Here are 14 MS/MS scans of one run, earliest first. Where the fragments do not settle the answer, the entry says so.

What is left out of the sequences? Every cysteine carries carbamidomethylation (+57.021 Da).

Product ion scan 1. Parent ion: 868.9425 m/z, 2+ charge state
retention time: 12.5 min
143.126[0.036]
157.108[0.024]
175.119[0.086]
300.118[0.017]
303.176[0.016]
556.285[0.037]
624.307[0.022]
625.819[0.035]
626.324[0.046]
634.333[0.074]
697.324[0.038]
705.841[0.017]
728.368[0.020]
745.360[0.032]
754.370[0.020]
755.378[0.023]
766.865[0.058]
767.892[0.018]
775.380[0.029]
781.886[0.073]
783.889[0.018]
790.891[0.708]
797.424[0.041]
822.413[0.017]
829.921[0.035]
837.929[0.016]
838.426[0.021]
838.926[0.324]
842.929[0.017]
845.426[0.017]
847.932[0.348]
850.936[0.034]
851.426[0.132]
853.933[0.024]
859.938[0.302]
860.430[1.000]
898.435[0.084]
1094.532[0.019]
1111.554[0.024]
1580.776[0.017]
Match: GLP(+15.99)GERGRP(+15.99)GPP(+15.99)GSAGAR
Confidence: unlikely, 35%
Interpreted peaks:
- y1-H2O, 157.108
- y1, 175.119
- int. P(+15.99)GE, 300.118
- y3, 303.176
- y12(2+), 556.285
- y13-NH3(2+), 625.819
- b6, 626.324
- y13(2+), 634.333
- y8, 728.368
- y16-NH3(2+), 775.380
- b17(2+), 781.886
- y16(2+), 783.889
- b8-NH3, 822.413
- precursor-H2O(2+), 859.938
- precursor-NH3(2+), 860.430
- y10, 898.435
- y12-NH3, 1094.532
- y12, 1111.554

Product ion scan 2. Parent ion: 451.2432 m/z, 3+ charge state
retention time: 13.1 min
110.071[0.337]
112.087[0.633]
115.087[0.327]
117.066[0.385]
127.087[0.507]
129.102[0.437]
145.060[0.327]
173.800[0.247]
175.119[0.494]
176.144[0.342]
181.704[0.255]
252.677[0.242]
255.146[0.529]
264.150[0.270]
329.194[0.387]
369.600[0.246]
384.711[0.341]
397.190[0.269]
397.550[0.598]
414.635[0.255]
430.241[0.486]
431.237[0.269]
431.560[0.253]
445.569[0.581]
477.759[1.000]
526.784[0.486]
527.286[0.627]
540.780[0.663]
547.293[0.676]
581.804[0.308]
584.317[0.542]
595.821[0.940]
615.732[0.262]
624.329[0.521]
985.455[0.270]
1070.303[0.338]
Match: SGPRGE(+14.02)R(+14.02)GPTGPR
Confidence: probable, 85%
Explained intensity: 60%
Order not shown by the fragments: S1-G2, P3-R4, G5-R7
Interpreted peaks:
- immonium R-NH3, 112.087
- a2, 117.066
- b2, 145.060
- y1, 175.119
- y2-NH3, 255.146
- y5(2+), 264.150
- y3, 329.194
- b7(2+), 384.711
- y4, 430.241
- precursor-NH3(3+), 445.569
- y9(2+), 477.759
- y5, 527.286
- b11(2+), 540.780
- y10-NH3(2+), 547.293
- y6, 584.317
- y11-NH3(2+), 595.821
- y12-NH3(2+), 624.329

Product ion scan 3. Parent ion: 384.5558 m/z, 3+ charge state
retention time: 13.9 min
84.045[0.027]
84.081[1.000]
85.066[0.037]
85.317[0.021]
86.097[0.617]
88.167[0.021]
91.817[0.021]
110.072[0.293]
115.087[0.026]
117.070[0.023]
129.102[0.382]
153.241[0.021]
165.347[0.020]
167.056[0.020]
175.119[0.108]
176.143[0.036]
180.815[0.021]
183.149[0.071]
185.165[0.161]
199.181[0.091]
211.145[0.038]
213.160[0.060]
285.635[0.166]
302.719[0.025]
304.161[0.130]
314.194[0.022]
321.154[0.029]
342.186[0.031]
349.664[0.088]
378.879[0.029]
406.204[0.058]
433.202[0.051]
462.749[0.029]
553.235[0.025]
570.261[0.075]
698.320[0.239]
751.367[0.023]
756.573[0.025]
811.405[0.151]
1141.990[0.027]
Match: KVILGAHEER
Confidence: confident, 99%
Explained intensity: 78%
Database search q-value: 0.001
Order not shown by the fragments: K1-V2
Interpreted peaks:
- immonium E-H2O, 84.045
- immonium K-NH3, 84.081
- immonium L/I, 86.097
- immonium H, 110.072
- y1, 175.119
- int. VI-CO, 185.165
- b2-NH3, 211.145
- int. VI, 213.160
- y4(2+), 285.635
- y2, 304.161
- y5(2+), 321.154
- y6(2+), 349.664
- precursor-NH3(3+), 378.879
- y7(2+), 406.204
- y3, 433.202
- y8(2+), 462.749
- y4-NH3, 553.235
- y4, 570.261
- y6, 698.320
- y7, 811.405

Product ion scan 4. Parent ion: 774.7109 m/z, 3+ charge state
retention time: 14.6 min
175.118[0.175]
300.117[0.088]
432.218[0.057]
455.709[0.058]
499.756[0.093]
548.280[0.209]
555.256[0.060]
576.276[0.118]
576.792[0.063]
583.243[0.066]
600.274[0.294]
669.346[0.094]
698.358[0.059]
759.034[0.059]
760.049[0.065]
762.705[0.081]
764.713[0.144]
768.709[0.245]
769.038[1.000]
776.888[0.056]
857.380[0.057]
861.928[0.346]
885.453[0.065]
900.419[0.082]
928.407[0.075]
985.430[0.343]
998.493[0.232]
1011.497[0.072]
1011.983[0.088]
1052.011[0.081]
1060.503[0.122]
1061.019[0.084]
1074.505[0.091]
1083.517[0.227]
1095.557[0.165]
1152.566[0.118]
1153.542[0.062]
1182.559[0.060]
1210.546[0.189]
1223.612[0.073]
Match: RGSP(+15.99)GEP(+15.99)GSAGPAGPP(+15.99)GLRGSP(+15.99)GSR
Confidence: likely, 75%
Interpreted peaks:
- y1, 175.118
- int. P(+15.99)GE, 300.117
- y4, 432.218
- b10-H2O(2+), 455.709
- y10-NH3(2+), 499.756
- y11-NH3(2+), 548.280
- y6, 576.276
- y12-NH3(2+), 576.792
- b6-NH3, 583.243
- b6, 600.274
- y14(2+), 669.346
- precursor-H2O(3+), 768.709
- precursor-NH3(3+), 769.038
- y17(2+), 776.888
- b9, 857.380
- y19(2+), 861.928
- y9-NH3, 885.453
- a10, 900.419
- b10, 928.407
- b11, 985.430
- y10-NH3, 998.493
- y22(2+), 1011.497
- b24(2+), 1074.505
- y24(2+), 1083.517
- y11-NH3, 1095.557
- y12-NH3, 1152.566
- b13, 1153.542
- b14, 1210.546
- y13-NH3, 1223.612

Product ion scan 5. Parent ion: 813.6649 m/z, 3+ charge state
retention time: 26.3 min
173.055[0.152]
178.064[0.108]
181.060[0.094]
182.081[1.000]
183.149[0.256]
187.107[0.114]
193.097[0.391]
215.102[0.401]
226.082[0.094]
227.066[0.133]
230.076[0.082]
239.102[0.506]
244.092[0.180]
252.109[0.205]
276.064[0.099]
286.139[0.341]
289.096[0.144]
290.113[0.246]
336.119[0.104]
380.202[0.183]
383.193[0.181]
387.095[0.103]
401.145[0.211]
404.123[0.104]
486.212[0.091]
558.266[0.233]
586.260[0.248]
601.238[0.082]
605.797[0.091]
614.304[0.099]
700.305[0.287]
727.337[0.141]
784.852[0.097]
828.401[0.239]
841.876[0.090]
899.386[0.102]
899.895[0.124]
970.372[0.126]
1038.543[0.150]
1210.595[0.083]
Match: VDAYHNKPIGDQDDNDCQDGY
Confidence: confident, 99%
Explained intensity: 75%
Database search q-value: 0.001
Order not shown by the fragments: V1-D2, Y4-H5, P8-I9, G10-D11, Q12-D13, C17-D19
Interpreted peaks:
- int. GD, 173.055
- y1, 182.081
- a2, 187.107
- b2, 215.102
- int. DN, 230.076
- y2, 239.102
- int. DQ, 244.092
- int. HN, 252.109
- int. DC, 276.064
- b3, 286.139
- int. CQ, 289.096
- y3-H2O, 336.119
- int. HNK, 380.202
- int. PIGD, 383.193
- int. DCQ, 404.123
- int. AYHN, 486.212
- a5, 558.266
- b5, 586.260
- b11(2+), 605.797
- b6, 700.305
- b13(2+), 727.337
- b14(2+), 784.852
- b7, 828.401
- b15(2+), 841.876
- b16(2+), 899.386
- b16(2+)+i, 899.895
- b9, 1038.543
- b11, 1210.595

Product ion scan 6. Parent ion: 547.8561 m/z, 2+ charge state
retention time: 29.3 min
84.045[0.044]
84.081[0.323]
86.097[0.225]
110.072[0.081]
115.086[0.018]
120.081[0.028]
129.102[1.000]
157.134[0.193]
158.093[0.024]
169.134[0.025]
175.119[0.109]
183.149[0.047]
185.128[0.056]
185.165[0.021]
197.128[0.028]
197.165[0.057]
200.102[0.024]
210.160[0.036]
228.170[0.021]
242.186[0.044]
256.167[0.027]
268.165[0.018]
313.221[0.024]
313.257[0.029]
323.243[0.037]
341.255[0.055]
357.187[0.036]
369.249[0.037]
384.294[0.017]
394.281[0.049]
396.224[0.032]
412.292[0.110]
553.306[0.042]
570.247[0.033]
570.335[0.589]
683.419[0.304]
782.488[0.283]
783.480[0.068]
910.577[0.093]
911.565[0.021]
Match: AIKVIPVAQR
Confidence: confident, 99%
Explained intensity: 64%
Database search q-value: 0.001
Order not shown by the fragments: A1-I2, P6-Q9
Interpreted peaks:
- immonium Q-NH3, 84.045
- immonium K-NH3, 84.081
- immonium L/I, 86.097
- a2, 157.134
- y1-NH3, 158.093
- int. PV-CO, 169.134
- y1, 175.119
- b2, 185.128
- int. PV, 197.128
- int. AQ, 200.102
- int. KV, 228.170
- int. IK, 242.186
- int. PVA, 268.165
- b3, 313.221
- int. IKV, 341.255
- y3-NH3, 357.187
- a4, 384.294
- b4-H2O, 394.281
- int. PVAQ, 396.224
- b4, 412.292
- y5-NH3, 553.306
- y5, 570.335
- y6, 683.419
- y7, 782.488
- y8, 910.577

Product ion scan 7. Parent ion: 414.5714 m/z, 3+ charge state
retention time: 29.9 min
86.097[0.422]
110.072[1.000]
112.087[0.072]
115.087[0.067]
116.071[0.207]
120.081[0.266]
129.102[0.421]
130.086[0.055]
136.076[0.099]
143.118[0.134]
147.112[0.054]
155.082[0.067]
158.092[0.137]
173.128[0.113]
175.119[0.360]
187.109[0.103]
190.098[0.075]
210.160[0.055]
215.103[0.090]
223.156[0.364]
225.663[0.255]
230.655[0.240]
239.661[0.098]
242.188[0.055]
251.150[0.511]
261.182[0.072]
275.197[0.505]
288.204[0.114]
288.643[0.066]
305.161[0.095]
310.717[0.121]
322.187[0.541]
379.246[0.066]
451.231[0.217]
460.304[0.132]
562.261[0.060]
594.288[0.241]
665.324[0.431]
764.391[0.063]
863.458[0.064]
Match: HLKVVAE(+14.02)EFR
Confidence: probable, 90%
Explained intensity: 69%
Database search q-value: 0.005
Order not shown by the fragments: H1-L2
Interpreted peaks:
- immonium L/I, 86.097
- immonium H, 110.072
- immonium R-NH3, 112.087
- immonium F, 120.081
- y1-NH3, 158.092
- y1, 175.119
- int. AE(+14.02)-CO, 187.109
- int. AE(+14.02), 215.103
- a2, 223.156
- b4-H2O(2+), 230.655
- b4(2+), 239.661
- int. LK, 242.188
- b2, 251.150
- y4-H2O(2+), 288.643
- y2-NH3, 305.161
- y2, 322.187
- b3, 379.246
- y3, 451.231
- b4-H2O, 460.304
- y4, 594.288
- y5, 665.324
- y6, 764.391
- y7, 863.458

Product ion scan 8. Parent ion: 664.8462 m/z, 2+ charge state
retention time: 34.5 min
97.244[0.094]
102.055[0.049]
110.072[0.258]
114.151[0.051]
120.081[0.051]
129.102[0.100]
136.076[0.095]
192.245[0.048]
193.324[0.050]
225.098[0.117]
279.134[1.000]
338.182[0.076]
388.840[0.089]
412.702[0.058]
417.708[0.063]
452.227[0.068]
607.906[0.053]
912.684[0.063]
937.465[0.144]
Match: ISHNKLEDIPY
Confidence: likely, 80%
Interpreted peaks:
- immonium E, 102.055
- immonium H, 110.072
- immonium Y, 136.076
- int. SH, 225.098
- y2, 279.134
- b3, 338.182
- b4, 452.227
- b8, 937.465

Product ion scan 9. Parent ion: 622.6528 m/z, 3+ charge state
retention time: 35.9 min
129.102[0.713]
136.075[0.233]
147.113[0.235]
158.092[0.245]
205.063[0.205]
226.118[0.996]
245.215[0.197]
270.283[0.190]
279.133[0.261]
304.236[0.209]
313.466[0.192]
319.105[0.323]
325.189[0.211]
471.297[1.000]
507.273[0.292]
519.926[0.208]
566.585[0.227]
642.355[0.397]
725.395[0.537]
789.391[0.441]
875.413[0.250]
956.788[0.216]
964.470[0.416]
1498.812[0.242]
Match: KFGDLSSASAIM(+15.99)GNPQVK
Confidence: probable, 90%
Explained intensity: 54%
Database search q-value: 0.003
Order not shown by the fragments: K1-A10, G13-N14, P15-V17
Interpreted peaks:
- y1-H2O, 129.102
- y1, 147.113
- b3-H2O(2+), 158.092
- int. M(+15.99)GN, 319.105
- int. PQV, 325.189
- y4, 471.297
- y6, 642.355
- y7-CH4SO, 725.395
- y7, 789.391
- b10, 964.470

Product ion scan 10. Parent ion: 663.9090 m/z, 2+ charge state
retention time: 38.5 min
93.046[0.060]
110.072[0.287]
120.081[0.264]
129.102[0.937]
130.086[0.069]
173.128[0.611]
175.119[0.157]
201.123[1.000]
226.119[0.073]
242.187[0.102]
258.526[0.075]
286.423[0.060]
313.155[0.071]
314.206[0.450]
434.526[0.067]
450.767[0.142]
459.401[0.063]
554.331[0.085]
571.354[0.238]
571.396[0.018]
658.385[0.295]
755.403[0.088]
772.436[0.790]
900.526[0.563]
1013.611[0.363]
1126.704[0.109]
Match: SLLLKNSPLVSR
Confidence: confident, 99%
Explained intensity: 71%
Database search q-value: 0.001
Order not shown by the fragments: S1-L2, P8-S11
Interpreted peaks:
- a2, 173.128
- y1, 175.119
- b2, 201.123
- int. LK, 242.187
- b3, 314.206
- y8(2+), 450.767
- y5-NH3, 554.331
- y5, 571.354
- y6, 658.385
- y7-NH3, 755.403
- y7, 772.436
- y8, 900.526
- y9, 1013.611
- y10, 1126.704

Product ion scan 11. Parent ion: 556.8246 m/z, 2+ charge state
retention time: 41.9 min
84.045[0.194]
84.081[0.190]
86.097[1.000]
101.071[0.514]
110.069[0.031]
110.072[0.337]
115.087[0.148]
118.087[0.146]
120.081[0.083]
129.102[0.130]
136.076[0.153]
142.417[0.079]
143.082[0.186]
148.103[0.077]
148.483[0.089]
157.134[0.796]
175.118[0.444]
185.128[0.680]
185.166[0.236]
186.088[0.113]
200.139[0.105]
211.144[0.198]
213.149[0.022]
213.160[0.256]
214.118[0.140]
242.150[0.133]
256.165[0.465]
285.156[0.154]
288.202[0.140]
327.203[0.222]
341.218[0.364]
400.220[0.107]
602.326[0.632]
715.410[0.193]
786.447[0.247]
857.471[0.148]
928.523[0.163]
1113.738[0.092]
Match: LAAALAPTQTR
Confidence: confident, 98%
Explained intensity: 62%
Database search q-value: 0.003
Order not shown by the fragments: L1-A2, L5-A6, P7-T10
Interpreted peaks:
- immonium Q-NH3, 84.045
- immonium L/I, 86.097
- immonium Q, 101.071
- int. AA-CO, 115.087
- int. AA, 143.082
- a2, 157.134
- y1, 175.118
- b2, 185.128
- int. AAA, 214.118
- b3, 256.165
- b4, 327.203
- y5, 602.326
- y7, 786.447
- y9, 928.523

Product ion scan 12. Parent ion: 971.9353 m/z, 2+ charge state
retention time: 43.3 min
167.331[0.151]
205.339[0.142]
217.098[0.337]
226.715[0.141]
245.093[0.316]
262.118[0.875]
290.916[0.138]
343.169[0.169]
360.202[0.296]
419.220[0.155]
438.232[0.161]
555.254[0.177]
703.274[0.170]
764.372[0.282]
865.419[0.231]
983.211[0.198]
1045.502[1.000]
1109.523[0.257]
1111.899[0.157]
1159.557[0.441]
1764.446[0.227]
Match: FNLDTENPM(+15.99)TFQENAR
Confidence: likely, 65%
Other possibilities: FNLDTENP(+15.99)MTFQENAR - unlikely, 25%
Interpreted peaks for the leading candidate:
- b2-NH3, 245.093
- b2, 262.118
- y3-NH3, 343.169
- y3, 360.202
- y9(2+), 555.254
- y6, 764.372
- y7, 865.419
- y9, 1109.523
- y10-CH4SO, 1159.557

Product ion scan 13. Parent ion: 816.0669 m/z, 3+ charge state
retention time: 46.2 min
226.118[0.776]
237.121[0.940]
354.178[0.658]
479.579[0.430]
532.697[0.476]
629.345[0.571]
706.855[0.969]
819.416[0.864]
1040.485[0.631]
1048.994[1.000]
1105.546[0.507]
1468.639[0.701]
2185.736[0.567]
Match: KPQQFPEALRGCPQQESDIAF
Confidence: probable, 90%
Explained intensity: 76%
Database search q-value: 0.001
Order not shown by the fragments: K1-F5, P6-C12, P13-Q14, Q15-D18, A20-F21
Interpreted peaks:
- int. PQ, 226.118
- y2, 237.121
- int. PQQ, 354.178
- b5, 629.345
- b12(2+), 706.855
- b14(2+), 819.416
- b18-NH3(2+), 1040.485
- b18(2+), 1048.994
- b19(2+), 1105.546

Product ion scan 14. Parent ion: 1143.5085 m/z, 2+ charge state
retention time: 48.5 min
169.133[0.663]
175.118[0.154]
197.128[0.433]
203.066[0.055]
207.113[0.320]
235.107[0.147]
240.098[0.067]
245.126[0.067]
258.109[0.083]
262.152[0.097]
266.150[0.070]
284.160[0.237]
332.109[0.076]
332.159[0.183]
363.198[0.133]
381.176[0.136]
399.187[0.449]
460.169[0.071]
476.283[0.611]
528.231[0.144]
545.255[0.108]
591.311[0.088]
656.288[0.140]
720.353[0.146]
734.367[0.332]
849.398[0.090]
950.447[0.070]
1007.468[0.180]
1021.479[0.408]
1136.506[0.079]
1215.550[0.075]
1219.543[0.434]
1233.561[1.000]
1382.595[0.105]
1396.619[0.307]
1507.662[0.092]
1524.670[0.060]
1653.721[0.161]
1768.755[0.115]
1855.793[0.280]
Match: SFPVSDEQYPDATDE(+14.02)DLTSR
Confidence: likely, 65%
Other possibilities: SFPVSDEQYPDATD(+14.02)EDLTSR - unlikely, 25%
Interpreted peaks for the leading candidate:
- int. PV-CO, 169.133
- y1, 175.118
- int. PV, 197.128
- int. SD, 203.066
- a2, 207.113
- b2, 235.107
- int. EQ-H2O, 240.098
- y2-NH3, 245.126
- int. EQ, 258.109
- y2, 262.152
- int. PVS-H2O, 266.150
- int. PVS, 284.160
- int. SDE, 332.109
- b3, 332.159
- y3, 363.198
- int. PVSD, 399.187
- int. SDEQ, 460.169
- y4, 476.283
- int. PVSDE, 528.231
- y5, 591.311
- int. PVSDEQ, 656.288
- y6, 734.367
- y7, 849.398
- y8, 950.447
- y9, 1021.479
- y10, 1136.506
- y11-H2O, 1215.550
- y11, 1233.561
- y12, 1396.619
- y13-NH3, 1507.662
- y13, 1524.670
- y14, 1653.721
- y15, 1768.755
- y16, 1855.793

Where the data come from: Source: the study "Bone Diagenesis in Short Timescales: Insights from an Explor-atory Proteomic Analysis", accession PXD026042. Sample organism: Rattus rattus. Bone decalcified in 10% formic acid; the insoluble pellet was extracted with guanidine hydrochloride, buffer-exchanged, reduced, alkylated, trypsin-digested and C18-desalted; nanoLC-MS/MS on a Q Exactive Plus with a top-10 DDA method. The sample: material: limb bone; extract: acid-insoluble guanidine hydrochloride extract. Proteolysis was carried out with trypsin.